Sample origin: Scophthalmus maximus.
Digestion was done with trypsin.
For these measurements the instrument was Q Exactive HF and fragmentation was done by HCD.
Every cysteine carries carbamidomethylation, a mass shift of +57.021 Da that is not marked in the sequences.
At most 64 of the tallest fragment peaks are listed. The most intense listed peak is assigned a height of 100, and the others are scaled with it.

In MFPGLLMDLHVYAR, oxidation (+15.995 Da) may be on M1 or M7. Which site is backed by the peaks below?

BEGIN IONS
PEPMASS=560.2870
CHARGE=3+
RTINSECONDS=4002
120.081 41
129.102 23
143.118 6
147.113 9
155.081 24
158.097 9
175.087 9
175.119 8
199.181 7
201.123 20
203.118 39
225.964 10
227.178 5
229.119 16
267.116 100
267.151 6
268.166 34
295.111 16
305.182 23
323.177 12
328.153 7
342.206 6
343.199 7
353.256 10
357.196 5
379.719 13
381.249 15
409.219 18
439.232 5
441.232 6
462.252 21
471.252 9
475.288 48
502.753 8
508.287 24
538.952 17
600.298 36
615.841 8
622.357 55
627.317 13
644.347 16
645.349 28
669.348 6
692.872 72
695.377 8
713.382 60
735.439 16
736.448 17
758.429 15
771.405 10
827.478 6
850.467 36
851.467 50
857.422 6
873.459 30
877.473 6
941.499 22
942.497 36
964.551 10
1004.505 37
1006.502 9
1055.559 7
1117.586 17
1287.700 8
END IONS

Answer: M1 (M(ox)FPGLLMDLHVYAR). Putting the modification on M1 matches y12++ at 692.872, y8 at 1004.505 and y9 at 1117.586; putting it on M7 does not.

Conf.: 99%
Ions assigned:
immonium F: 120.081
y1: 175.119
a2: 267.116
int PGL: 268.166
b2: 295.111
y5++: 323.177
y6++: 379.719
int PGLL: 381.249
y3: 409.219
y12+++: 462.252
y8++: 502.753
y4: 508.287
precursor-CH4SO+++: 538.952
y10++: 615.841
int PGLLMD: 627.317
y11++: 644.347
y5: 645.349
y12++: 692.872
y6: 758.429
b8-CH4SO: 857.422
y7: 873.459
y8: 1004.505
y9: 1117.586
y11: 1287.700
Likely interfering peptide: SGKPTELLDLFGISAK (3+, m/z 559.31): y1 147.113, y3 305.182, y5 475.288, b6 600.298, y6 622.357, b7 713.382, y7 735.439, y8 850.467, b9 941.499